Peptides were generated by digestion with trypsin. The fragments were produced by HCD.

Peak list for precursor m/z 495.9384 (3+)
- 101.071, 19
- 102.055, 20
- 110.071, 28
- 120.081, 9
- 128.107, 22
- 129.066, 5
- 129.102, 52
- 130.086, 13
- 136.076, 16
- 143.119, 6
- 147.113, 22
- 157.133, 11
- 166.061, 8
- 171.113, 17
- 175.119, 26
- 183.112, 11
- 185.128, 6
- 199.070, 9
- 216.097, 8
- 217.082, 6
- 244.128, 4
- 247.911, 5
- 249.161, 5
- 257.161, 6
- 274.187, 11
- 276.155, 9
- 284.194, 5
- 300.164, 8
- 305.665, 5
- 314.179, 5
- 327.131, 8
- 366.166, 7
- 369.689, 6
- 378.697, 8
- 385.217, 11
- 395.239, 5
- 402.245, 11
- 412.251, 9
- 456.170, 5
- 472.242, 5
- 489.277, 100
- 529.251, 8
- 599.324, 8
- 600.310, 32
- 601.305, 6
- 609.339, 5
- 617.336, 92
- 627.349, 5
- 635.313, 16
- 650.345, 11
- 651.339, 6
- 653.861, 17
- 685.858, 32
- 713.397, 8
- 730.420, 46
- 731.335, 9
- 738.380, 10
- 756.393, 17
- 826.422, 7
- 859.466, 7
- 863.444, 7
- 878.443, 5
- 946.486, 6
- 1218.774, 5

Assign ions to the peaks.
y4 = 489.28, y5 = 617.34, y6 = 730.42, y5-NH3 = 600.31, y1 = 175.12, a1 = 128.11, imm E = 102.06, imm Q = 101.07, b6 = 756.39, y2 = 274.19, y3 = 402.25, y3-NH3 = 385.22, b6-H2O = 738.38, b3 = 412.25, internal SE-H2O = 199.07, y6-NH3 = 713.40, y5-H2O = 599.32, internal QS = 216.10, y5-H2O++ = 300.16, b6++ = 378.70, y7 = 859.47, b6-H2O++ = 369.69, y8 = 946.49, internal SE = 217.08, y2-NH3 = 257.16, b5++ = 314.18, b2 = 284.19, b5 = 627.35, b5-H2O = 609.34, b5-NH3++ = 305.67

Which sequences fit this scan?
(+42.01)-LKQQSELQSQVR (99%)

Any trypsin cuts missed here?
1 found, after K2.

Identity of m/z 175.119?
The ion observed at m/z 175.119 is y1. It represents the last residue (R), charge 1+.

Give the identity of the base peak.
Identity of m/z 489.277: y4 - the last 4 residues (SQVR), charge 1+.